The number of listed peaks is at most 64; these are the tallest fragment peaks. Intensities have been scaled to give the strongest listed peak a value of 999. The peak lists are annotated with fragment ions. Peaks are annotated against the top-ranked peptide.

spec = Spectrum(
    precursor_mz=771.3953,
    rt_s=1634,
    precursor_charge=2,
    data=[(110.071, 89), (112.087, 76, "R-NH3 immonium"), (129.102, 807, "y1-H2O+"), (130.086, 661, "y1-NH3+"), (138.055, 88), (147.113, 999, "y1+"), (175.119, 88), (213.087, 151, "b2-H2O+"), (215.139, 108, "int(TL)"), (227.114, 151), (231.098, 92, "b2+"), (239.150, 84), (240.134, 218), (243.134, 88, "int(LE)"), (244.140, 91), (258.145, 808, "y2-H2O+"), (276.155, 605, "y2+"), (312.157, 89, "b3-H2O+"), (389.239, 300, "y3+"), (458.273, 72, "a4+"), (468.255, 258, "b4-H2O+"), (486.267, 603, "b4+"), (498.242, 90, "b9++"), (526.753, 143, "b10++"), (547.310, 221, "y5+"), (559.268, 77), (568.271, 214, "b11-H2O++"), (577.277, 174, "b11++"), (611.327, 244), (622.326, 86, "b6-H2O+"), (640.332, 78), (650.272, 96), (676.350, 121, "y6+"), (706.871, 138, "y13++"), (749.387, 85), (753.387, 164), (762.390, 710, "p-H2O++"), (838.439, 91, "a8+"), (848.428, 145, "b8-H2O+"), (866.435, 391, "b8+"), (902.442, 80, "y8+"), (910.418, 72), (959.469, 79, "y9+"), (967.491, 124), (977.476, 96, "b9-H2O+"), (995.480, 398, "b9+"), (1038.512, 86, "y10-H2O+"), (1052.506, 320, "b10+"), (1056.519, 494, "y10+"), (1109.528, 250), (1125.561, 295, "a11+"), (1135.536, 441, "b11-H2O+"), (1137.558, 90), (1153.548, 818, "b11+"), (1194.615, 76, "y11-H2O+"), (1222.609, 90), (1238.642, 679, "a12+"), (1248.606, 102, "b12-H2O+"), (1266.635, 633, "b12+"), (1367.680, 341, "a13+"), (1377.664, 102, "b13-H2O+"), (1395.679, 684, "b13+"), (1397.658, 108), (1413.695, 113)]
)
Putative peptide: ETVRPGPEEGTLEK (confidence 99%)
Molecular formula: C65H108N18O25; Calculated monoisotopic mass: 1540.7733 Da; Cleavages seen: 11 of 13; Residues whose order the peaks leave open: V3-R4, P7-E8

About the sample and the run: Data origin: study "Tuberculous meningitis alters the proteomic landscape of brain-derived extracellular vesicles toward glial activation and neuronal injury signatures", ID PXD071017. The sample under study is from Oryctolagus cuniculus. Cleaved with trypsin. Which instrument? Orbitrap Exploris 240.